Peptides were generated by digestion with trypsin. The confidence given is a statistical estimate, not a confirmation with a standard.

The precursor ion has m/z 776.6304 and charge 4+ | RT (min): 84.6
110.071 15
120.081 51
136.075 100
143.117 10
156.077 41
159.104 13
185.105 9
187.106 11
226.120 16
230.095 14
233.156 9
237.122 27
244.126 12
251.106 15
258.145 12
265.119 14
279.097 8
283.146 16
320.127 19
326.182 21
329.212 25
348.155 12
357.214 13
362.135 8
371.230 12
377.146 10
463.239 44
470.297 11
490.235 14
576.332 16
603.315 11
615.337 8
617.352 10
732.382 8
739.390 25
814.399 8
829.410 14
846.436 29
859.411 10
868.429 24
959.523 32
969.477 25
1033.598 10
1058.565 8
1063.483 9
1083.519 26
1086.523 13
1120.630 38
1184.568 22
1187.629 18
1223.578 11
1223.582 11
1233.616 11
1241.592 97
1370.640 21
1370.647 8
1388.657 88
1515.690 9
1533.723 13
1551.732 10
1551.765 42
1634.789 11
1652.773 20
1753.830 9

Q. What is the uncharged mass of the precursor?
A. 3102.492 Da, obtained as 4 × (m/z − 1.00728).

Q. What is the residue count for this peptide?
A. The peptide has 27 residues.

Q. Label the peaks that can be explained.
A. 110.071 is immonium H; 120.081 is immonium F; 136.075 is immonium Y; 156.077 is y1; 187.106 is b2; 226.120 is b3-H2O; 237.122 is internal YT-CO; 244.126 is b3; 258.145 is internal SGI; 265.119 is internal YT; 279.097 is internal DY; 326.182 is y3; 357.214 is b4; 371.230 is internal SGIL; 377.146 is internal FDN; 463.239 is y4; 470.297 is b5; 576.332 is y5; 732.382 is b7; 739.390 is y6; 829.410 is b8-NH3; 846.436 is b8; 868.429 is y7; 959.523 is b9; 969.477 is y8; 1083.519 is y9; 1184.568 is y10; 1187.629 is b11; 1223.582 is y11-H2O; 1241.592 is y11; 1370.647 is y12-H2O; 1388.657 is y12; 1533.723 is y13-H2O; 1551.732 is y13; 1652.773 is y14; 1753.830 is y15

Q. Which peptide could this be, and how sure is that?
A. VSGILFDNIIDYTTYFGTNTEYIHGIH - very high, 99%

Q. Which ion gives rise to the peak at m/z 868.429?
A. It is y7 at m/z 868.429: the last 7 residues (EYIHGIH), charge 1+.